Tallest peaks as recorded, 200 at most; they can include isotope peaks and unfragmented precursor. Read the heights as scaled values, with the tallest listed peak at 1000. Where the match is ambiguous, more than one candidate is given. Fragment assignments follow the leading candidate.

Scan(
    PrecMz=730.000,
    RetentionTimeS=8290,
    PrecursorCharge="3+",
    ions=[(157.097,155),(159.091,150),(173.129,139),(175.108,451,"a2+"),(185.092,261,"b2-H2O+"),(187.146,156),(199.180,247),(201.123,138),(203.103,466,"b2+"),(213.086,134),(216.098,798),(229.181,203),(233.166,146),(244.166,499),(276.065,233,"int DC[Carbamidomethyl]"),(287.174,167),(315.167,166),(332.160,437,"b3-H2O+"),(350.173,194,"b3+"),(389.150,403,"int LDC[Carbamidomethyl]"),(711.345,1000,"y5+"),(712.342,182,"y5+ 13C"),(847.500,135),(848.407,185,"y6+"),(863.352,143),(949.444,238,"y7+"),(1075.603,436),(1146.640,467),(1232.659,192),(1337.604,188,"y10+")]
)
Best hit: TTFLDC[Carbamidomethyl]LMEQTHPEFYR
Assignment confidence: strong
Alternatives: n/a
Mods: carbamidomethylation on C6
Chemical formula: C97H142N24O30S2
Monoisotopic mass: 2186.9765 Da
Cleavages seen: 6 of 16
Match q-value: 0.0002
Order taken from the database: L4-L7, M8-Q10, P13-R17

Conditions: The sample under study is from Caenorhabditis elegans. Conditions of this sample: material: whole animals, neuronal proteins labelled by TurboID; genotype: pan-neuronal pkc-1(A160E) gain of function; pan-neuronal TurboID; time: young adult; extract: streptavidin-enriched proteins, total peptides. Proteolytic enzyme: trypsin. The instrument was Q Exactive HF, and the fragmentation method was HCD.